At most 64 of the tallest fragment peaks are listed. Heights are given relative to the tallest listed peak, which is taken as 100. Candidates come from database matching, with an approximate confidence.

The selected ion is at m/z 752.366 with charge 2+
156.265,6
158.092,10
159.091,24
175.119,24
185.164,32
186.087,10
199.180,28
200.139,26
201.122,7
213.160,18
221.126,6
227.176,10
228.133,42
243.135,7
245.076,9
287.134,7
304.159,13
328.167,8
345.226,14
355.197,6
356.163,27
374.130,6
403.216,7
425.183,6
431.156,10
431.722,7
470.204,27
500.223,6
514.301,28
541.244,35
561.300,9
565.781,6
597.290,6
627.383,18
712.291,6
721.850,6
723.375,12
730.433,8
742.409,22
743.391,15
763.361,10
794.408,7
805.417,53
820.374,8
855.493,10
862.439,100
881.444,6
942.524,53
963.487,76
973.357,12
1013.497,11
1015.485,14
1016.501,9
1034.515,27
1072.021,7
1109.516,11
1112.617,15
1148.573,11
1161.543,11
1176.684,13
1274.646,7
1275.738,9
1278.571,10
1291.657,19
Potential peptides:
1) C[Pyro-carbamidomethyl]VINATGPFTDAVR (confidence 70%)
2) none of these (confidence 30%)
Fragment assignments:
156.265,6 <?>
158.092,10 <y1-NH3>
159.091,24 <?>
175.119,24 <y1>
185.164,32 <internal VI-CO>
186.087,10 <internal NA>
199.180,28 <?>
200.139,26 <internal IN-CO>
201.122,7 <?>
213.160,18 <internal VI>
221.126,6 <?>
227.176,10 <?>
228.133,42 <internal IN>
243.135,7 <?>
245.076,9 <?>
287.134,7 <internal NAT>
304.159,13 <?>
328.167,8 <a3>
345.226,14 <y3>
355.197,6 <?>
356.163,27 <b3>
374.130,6 <?>
403.216,7 <y7(2+)>
425.183,6 <?>
431.156,10 <?>
431.722,7 <y8(2+)>
470.204,27 <b4>
500.223,6 <?>
514.301,28 <?>
541.244,35 <b5>
561.300,9 <y5>
565.781,6 <y11-H2O(2+)>
597.290,6 <?>
627.383,18 <?>
712.291,6 <?>
721.850,6 <?>
723.375,12 <?>
730.433,8 <?>
742.409,22 <?>
743.391,15 <?>
763.361,10 <?>
794.408,7 <?>
805.417,53 <y7>
820.374,8 <?>
855.493,10 <?>
862.439,100 <y8>
881.444,6 <?>
942.524,53 <?>
963.487,76 <y9>
973.357,12 <?>
1013.497,11 <?>
1015.485,14 <?>
1016.501,9 <y10-H2O>
1034.515,27 <y10>
1072.021,7 <?>
1109.516,11 <?>
1112.617,15 <?>
1148.573,11 <y11>
1161.543,11 <?>
1176.684,13 <?>
1274.646,7 <?>
1275.738,9 <?>
1278.571,10 <?>
1291.657,19 <?>

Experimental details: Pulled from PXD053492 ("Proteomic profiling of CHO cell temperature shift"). Material from Cricetulus griseus was analysed. The study asks how lowering culture temperature changes the proteome of a monoclonal antibody-producing CHO-K1 cell line. Shake-flask cultures were grown at 37 °C, and after 48 h some flasks were shifted to 31 °C while the others stayed at 37 °C. Cells were sampled for label-free LC-MS/MS proteomics. Conditions of this sample: strain: CHO-K1 (monoclonal antibody producing); material: cells; medium: SFM-II; treatment: temperature shift to 31 °C. The protein sample was treated with trypsin for digestion. Instrument: Orbitrap Eclipse, HCD.